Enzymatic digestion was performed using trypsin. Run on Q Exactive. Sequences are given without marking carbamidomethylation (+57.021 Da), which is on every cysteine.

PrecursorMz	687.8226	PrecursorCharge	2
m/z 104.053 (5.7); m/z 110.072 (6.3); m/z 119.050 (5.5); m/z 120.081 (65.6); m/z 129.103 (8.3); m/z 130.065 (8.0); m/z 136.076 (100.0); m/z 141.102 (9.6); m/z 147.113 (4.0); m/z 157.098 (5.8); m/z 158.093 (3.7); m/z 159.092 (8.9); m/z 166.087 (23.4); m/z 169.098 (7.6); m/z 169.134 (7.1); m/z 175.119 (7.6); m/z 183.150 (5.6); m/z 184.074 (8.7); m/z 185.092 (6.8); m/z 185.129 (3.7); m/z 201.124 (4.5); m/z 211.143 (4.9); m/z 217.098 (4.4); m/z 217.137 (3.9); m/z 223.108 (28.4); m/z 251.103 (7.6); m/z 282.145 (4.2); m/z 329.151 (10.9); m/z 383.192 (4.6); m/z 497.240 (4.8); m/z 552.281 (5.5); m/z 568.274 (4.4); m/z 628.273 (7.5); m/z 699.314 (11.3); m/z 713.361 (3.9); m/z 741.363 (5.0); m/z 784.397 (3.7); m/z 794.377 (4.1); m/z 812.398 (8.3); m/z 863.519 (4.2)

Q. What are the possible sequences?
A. APPSTNMLFSYF 0.99

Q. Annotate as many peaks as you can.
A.
136.08,immonium Y
120.08,immonium F
223.11,internal-SY-CO
166.09,y1
699.31,b7
329.15,y2
141.10,a2
812.40,b8
169.10,b2
251.10,internal-SY
185.09,internal-PS
157.10,internal-PS-CO
104.05,immonium M
497.24,internal-PPSTN
383.19,internal-PPST
568.27,b6
282.15,internal-PPS

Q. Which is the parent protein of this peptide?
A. Cytochrome b-c1 complex subunit Rieske, mitochondrial (fes-1, P07056), residues 62 to 73.

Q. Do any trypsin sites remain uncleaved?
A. No site was missed.

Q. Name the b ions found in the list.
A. b2, b6, b7 and b8.